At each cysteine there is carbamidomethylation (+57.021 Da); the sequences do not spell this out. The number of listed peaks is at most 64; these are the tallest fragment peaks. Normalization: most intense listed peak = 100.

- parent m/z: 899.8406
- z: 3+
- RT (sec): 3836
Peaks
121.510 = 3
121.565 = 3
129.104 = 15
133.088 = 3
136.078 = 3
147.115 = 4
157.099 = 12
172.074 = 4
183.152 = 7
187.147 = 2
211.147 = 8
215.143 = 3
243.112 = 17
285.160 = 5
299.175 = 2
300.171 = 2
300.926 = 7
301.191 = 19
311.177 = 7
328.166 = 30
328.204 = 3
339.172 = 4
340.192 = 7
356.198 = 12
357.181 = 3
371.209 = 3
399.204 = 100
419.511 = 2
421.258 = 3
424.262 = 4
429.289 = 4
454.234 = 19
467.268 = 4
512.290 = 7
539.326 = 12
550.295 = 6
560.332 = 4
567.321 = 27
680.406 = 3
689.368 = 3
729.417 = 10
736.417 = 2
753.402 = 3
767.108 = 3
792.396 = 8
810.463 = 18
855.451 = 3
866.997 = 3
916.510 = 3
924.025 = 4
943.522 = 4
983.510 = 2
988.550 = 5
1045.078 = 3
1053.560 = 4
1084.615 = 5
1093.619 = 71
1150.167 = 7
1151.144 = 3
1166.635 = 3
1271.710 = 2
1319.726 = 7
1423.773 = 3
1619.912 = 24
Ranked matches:
1. (carb)-IGNALPLENIPVGTVIHNIEMKPGK - 90%
Mods: carbamylation on the N-terminus; Molecular formula: C120H201N33O35S; Theoretical neutral mass: 2696.4684 Da; Precursor error: +11.7 ppm; Bonds covered: 18 of 24; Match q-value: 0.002; Species: Carnobacterium divergens
Fragment ions: 129.104 a1; 147.115 y1; 157.099 b1; 172.074 int GN; 183.152 int LP-CO; 211.147 int LP; 215.143 y4^2+; 243.112 int GNA; 299.175 int NAL; 300.171 a3; 301.191 y3; 328.166 b3; 339.172 int LEN-H2O; 340.192 int PLE; 356.198 int GNAL; 357.181 int LEN; 371.209 a4; 399.204 b4; 424.262 int NIPV; 429.289 y4; 454.234 int PLEN; 512.290 b5; 560.332 y5; 567.321 int PLENI; 689.368 y6; 810.463 y15^2+; 866.997 y16^2+; 916.510 y8; 924.025 y17^2+; 988.550 y18^2+; 1045.078 y19^2+; 1053.560 y9; 1084.615 y20-H2O^2+; 1093.619 y20^2+; 1150.167 y21^2+; 1166.635 y10; 1423.773 y13; 1619.912 y15

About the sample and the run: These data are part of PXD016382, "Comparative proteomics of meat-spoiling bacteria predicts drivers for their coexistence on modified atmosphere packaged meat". The sample: material: bacterial cells; medium: meat simulation medium; time: exponential growth phase. Enzyme used for proteolysis: trypsin. Measured on Q Exactive HF-X (HCD).